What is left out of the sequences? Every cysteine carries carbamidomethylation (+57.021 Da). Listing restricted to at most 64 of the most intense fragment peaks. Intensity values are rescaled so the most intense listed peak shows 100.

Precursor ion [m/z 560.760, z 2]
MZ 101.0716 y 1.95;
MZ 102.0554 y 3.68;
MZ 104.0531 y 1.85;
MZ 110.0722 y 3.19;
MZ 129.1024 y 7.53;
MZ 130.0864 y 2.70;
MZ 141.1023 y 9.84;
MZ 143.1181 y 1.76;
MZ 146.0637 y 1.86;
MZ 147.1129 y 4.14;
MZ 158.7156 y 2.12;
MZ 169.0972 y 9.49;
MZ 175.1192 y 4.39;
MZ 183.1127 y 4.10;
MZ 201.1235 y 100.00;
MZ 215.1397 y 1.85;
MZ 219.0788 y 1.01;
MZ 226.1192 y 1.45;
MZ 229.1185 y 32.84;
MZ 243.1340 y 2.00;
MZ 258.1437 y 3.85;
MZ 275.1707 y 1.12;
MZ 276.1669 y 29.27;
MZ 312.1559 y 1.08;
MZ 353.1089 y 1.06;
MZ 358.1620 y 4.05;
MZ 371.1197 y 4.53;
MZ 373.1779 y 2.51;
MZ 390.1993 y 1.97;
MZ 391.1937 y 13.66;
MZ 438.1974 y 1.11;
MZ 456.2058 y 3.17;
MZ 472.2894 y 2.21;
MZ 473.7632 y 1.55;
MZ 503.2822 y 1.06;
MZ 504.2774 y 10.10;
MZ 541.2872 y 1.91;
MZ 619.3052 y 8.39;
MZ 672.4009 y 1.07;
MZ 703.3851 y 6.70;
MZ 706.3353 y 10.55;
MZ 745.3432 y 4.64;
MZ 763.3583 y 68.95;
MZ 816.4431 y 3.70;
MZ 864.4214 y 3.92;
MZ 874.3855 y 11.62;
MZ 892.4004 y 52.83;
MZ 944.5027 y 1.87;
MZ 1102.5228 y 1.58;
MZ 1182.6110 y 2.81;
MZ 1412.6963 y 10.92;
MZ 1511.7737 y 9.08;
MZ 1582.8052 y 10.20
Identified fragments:
175.1192	y1 +R
276.1669	y2 +T
391.1937	y3 +D
504.2774	y4 +I
619.3052	y5 +D
706.3353	y6 +S
763.3583	y7 +G
892.4004	y8 +E
229.1185	b2 +DL
358.1620	b3 +E
745.3432	y7-18
874.3855	y8-18
201.1235	a2
215.1397	internal LE-28
243.1340	internal LE
102.0554	imm(E)
Hits:
- DLEGSDIDTR, probability 99%
Modifications: none
Calculated monoisotopic mass: 1119.5044 Da
Cleavages seen: 8 of 9
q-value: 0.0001
From protein: Exportin-2 (CSE1L, P55060)
Residues: 373-382
Organism: Homo sapiens
Measured neutral mass: 1119.505 Da

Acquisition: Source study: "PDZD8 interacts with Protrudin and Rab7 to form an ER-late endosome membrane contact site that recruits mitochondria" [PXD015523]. Sample organism: Homo sapiens. Experimental condition: strain: HCT116; material: cells; treatment: DSP crosslinking; extract: immunoprecipitation, on-bead tryptic digest. Proteolysis: trypsin. Instrument used: Q Exactive Plus. Multiply charged fragments may be listed at their singly charged m/z, since the data were charge-deconvoluted.